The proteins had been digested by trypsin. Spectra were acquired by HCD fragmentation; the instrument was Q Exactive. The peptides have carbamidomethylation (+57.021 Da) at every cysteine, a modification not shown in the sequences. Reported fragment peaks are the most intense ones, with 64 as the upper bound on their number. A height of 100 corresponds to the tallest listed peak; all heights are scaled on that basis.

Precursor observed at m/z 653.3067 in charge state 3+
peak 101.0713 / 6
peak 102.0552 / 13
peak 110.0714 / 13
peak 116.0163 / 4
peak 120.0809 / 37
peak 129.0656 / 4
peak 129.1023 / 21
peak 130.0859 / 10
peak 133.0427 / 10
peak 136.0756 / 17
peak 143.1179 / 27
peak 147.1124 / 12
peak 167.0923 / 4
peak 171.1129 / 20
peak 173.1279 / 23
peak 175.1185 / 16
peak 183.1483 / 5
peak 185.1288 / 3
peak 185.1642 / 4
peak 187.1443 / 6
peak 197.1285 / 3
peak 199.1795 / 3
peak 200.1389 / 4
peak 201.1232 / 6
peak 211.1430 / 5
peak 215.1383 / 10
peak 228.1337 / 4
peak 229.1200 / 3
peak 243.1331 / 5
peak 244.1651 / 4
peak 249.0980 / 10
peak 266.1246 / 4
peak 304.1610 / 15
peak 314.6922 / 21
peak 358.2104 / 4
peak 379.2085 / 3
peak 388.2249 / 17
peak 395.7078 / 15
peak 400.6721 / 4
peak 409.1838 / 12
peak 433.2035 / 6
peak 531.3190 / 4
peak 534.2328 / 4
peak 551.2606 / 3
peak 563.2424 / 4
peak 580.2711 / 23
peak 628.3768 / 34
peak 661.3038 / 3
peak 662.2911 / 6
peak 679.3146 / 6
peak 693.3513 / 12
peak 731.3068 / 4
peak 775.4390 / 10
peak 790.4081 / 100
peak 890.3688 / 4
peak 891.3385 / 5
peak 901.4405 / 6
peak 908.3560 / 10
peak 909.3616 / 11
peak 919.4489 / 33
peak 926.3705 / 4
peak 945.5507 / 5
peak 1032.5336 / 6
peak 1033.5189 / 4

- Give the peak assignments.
  101.0713 (a1+); 102.0552 (E immonium); 110.0714 (H immonium); 120.0809 (F immonium); 133.0427 (C(cam) immonium); 143.1179 (int IG-CO); 171.1129 (int IG); 173.1279 (int SI-CO); 175.1185 (y1+); 183.1483 (int PL-CO); 201.1232 (int SI); 211.1430 (int PL); 215.1383 (int IE-CO); 243.1331 (int IE); 249.0980 (b2-NH3+); 266.1246 (b2+); 304.1610 (y2+); 358.2104 (int PLF); 379.2085 (b3+); 395.7078 (y6++); 433.2035 (y3+); 534.2328 (b5-NH3+); 551.2606 (b5+); 563.2424 (y4-NH3+); 580.2711 (y4+); 661.3038 (b6-H2O+); 662.2911 (b6-NH3+); 679.3146 (b6+); 693.3513 (y5+); 790.4081 (y6+); 901.4405 (y7-H2O+); 919.4489 (y7+); 926.3705 (b8+); 1032.5336 (y8+)

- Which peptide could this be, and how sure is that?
  1. QHIGDQCSIEPLFEER	99%

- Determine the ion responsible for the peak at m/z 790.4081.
  Peak at m/z 790.4081, assigned y6+: the last 6 residues (PLFEER), charge 1+.

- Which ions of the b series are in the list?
  b2, b3, b5, b6 and b8.